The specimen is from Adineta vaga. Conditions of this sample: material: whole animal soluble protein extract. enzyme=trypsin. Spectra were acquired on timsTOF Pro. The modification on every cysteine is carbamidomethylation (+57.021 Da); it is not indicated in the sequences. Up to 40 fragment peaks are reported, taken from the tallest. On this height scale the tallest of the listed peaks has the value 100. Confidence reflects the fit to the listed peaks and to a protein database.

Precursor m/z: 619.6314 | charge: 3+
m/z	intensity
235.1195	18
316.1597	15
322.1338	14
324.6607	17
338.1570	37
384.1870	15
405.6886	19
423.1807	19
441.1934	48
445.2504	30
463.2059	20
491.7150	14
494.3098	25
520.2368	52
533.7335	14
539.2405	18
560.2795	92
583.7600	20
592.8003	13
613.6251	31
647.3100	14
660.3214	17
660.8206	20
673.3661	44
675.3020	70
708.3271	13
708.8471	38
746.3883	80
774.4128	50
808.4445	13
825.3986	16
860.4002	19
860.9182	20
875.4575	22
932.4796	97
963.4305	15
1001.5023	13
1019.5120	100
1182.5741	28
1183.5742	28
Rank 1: HAMTPHYSGTTLDAQAR (0.99)
Modified residues: none
Calculated mass: 1855.8635 Da
Cleavages seen: 11 of 16
Order not fixed by the main ion series: A2-T4, A14-R17
Fragment assignments: y4 445.2504, y5 560.2795, y6 673.3661, y7 774.4128, y8 875.4575, y9 932.4796, y10 1019.5120, y11 1182.5741, y12^2 660.3214, y13^2 708.8471, y16^2 860.4002, b4 441.1934, b6 675.3020, b6^2 338.1570, b8^2 463.2059, b9^2 491.7150, y10-H2O 1001.5023, b3-H2O 322.1338, b4-H2O 423.1807, b5-H2O 520.2368, b11-H2O^2 583.7600, a6 647.3100, p-H2O^3 613.6251, internal-PH 235.1195, y12^2 13C 660.8206, y11 13C 1183.5742